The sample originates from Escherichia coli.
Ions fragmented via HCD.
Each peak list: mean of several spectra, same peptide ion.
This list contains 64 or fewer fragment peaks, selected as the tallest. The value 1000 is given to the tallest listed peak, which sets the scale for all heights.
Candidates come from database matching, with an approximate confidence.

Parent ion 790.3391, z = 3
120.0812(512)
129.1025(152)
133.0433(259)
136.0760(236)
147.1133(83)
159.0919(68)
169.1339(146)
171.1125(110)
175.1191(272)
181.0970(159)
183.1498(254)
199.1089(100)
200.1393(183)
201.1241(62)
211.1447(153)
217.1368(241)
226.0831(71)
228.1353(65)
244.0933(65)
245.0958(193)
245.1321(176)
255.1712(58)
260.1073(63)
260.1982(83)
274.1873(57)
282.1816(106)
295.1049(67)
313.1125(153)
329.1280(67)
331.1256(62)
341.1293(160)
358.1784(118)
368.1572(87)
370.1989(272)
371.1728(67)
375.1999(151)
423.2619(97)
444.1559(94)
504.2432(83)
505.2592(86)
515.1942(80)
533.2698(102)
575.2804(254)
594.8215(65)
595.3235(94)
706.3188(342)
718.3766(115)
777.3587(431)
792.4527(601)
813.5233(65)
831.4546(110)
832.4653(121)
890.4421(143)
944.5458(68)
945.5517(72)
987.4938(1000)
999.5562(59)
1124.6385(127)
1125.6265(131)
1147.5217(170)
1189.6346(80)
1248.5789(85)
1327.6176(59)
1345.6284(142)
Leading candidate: E[-18.0106]NSM[+15.9949]AC[+57.0215]VSFPTC[+57.0215]PLAMAEAER, 99%
Mods: cyclisation to pyroglutamate on E1, oxidation on M4, carbamidomethylation on C6 and carbamidomethylation on C12
Monoisotopic mass: 2367.9956 Da
Bond coverage: 13 of 20
Protein match: Sulfite reductase [NADPH] hemoprotein beta-component (cysI, P17846)
Residues the ladder does not order: E1-N2, M4-F9, A19-E20
Peaks accounted for:
120.0812(512) (F immonium)
129.1025(152) (?)
133.0433(259) (C(cam) immonium)
136.0760(236) (?)
147.1133(83) (?)
159.0919(68) (?)
169.1339(146) (?)
171.1125(110) (int PT-CO)
175.1191(272) (y1)
181.0970(159) (int PT-H2O)
183.1498(254) (int PL-CO)
199.1089(100) (int PT)
200.1393(183) (?)
201.1241(62) (?)
211.1447(153) (int PL)
217.1368(241) (int FP-CO)
226.0831(71) (b2)
228.1353(65) (?)
244.0933(65) (?)
245.0958(193) (?)
245.1321(176) (int FP)
255.1712(58) (?)
260.1073(63) (int C[+57.0215]V)
260.1982(83) (?)
274.1873(57) (?)
282.1816(106) (int PLA)
295.1049(67) (b3-H2O)
313.1125(153) (b3)
329.1280(67) (?)
331.1256(62) (?)
341.1293(160) (?)
358.1784(118) (?)
368.1572(87) (?)
370.1989(272) (?)
371.1728(67) (int C[+57.0215]PL)
375.1999(151) (y3)
423.2619(97) (?)
444.1559(94) (?)
504.2432(83) (y4)
505.2592(86) (?)
515.1942(80) (?)
533.2698(102) (?)
575.2804(254) (y5)
594.8215(65) (?)
595.3235(94) (?)
706.3188(342) (y6)
718.3766(115) (?)
777.3587(431) (y7)
792.4527(601) (?)
813.5233(65) (?)
831.4546(110) (?)
832.4653(121) (?)
890.4421(143) (y8)
944.5458(68) (?)
945.5517(72) (?)
987.4938(1000) (y9)
999.5562(59) (?)
1124.6385(127) (?)
1125.6265(131) (?)
1147.5217(170) (y10)
1189.6346(80) (?)
1248.5789(85) (y11)
1327.6176(59) (y12-H2O)
1345.6284(142) (y12)